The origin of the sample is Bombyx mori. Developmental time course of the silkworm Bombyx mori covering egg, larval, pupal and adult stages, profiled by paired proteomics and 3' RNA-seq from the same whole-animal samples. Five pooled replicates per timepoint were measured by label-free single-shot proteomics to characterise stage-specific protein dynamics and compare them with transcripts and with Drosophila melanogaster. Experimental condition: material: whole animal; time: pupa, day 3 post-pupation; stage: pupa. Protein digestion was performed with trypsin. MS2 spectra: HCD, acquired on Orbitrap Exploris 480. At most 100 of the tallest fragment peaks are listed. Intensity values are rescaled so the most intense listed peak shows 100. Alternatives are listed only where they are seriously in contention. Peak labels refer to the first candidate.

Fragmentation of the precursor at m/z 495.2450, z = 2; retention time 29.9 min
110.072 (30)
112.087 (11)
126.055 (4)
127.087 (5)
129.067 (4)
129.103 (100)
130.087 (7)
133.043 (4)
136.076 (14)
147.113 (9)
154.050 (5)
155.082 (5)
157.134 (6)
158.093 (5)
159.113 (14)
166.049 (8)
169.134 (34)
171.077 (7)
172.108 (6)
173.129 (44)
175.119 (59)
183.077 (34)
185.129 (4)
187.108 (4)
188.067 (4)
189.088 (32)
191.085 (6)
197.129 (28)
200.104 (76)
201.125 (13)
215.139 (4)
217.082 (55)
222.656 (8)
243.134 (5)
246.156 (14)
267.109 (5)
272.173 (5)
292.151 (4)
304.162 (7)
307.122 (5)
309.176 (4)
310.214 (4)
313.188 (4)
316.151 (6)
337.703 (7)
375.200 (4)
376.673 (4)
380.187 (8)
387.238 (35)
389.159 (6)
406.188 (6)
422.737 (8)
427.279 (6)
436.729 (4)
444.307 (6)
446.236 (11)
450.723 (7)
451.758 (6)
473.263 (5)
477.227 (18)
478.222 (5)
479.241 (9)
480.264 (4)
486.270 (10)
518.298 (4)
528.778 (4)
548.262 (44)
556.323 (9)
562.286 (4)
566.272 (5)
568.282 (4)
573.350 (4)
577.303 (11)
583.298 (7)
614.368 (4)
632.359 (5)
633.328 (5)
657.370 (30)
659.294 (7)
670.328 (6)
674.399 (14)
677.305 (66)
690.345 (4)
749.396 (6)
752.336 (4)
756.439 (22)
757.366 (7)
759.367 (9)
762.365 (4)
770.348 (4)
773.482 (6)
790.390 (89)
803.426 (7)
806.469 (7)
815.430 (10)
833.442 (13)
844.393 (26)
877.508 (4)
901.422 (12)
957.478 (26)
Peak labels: y1 175.119, y2 246.156, y3 406.188, y4 477.227, y5 548.262, y6 677.305, y7 790.390, b2 200.104, b3 313.188, y1-17 158.093, y3-17 389.159, y6-18 659.294, y8-17 901.422, y8-18^2 450.723, b2-17 183.077, a2 172.108, imm R-17 112.087, imm C(cam) 133.043
Putative peptide: AQIEAAC(cam)AR, almost certain
Mods: carbamidomethylation on C7
Elemental formula: C39H68N14O14S
Mass error: -0.6 ppm
Bonds covered: 7 of 8
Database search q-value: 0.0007